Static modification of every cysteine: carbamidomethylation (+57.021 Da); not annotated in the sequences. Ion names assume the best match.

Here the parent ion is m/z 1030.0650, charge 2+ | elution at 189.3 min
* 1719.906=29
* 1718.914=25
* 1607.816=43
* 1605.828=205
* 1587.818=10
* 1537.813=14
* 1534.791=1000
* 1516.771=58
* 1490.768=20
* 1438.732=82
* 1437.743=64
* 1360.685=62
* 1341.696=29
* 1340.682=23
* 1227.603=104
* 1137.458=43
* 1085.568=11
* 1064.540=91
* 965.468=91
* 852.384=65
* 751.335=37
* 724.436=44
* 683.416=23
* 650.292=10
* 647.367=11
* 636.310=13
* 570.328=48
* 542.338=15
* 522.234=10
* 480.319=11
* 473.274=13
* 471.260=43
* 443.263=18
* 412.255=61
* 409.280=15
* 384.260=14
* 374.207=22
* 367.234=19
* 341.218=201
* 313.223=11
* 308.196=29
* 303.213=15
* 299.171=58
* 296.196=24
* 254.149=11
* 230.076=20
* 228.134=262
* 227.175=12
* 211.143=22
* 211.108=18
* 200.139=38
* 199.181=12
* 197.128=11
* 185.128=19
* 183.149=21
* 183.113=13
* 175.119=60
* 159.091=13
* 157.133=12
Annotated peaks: 157.133 is internal-IA-CO; 175.119 is y1; 183.149 is internal-PL-CO; 185.128 is internal-IA; 199.181 is internal-LI-CO; 200.139 is a2; 211.108 is b2-NH3; 211.143 is internal-PL; 227.175 is internal-LI; 228.134 is b2; 308.196 is internal-PPL; 313.223 is a3; 341.218 is b3; 374.207 is internal-PLY; 412.255 is internal-NLIA; 471.260 is internal-PPLY; 473.274 is internal-PLYV; 522.234 is y4; 570.328 is internal-PPLYV; 650.292 is y5; 683.416 is internal-PPLYVL; 751.335 is y6; 852.384 is y7; 965.468 is y8; 1064.540 is y9; 1227.603 is y10; 1340.682 is y11; 1341.696 is y11 M+1; 1437.743 is y12; 1516.771 is y13-H2O; 1534.791 is y13; 1587.818 is y14-H2O; 1605.828 is y14; 1718.914 is y15; 1719.906 is y15 M+1
ID: INLIAPPLYVLTTQTMDR - 99%
Molecular formula: C93H155N23O27S
Precursor error: -1.4 ppm
Share of listed intensity explained: 82%
Backbone bonds with an ion: 14 of 17
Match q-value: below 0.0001
Protein: Eukaryotic translation initiation factor 2 subunit 1 (Q95W35)
Measured neutral mass: 2058.115 Da
Residues the ladder does not order: I1-N2, T15-D17

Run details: Taxonomy: Schistosoma mansoni. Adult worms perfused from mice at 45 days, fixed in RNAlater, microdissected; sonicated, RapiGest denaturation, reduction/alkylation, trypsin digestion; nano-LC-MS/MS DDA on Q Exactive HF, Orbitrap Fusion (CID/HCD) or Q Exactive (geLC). Recorded for this sample: material: male head; time: adult, 45 days after mouse infection; sex: male. Protease: trypsin.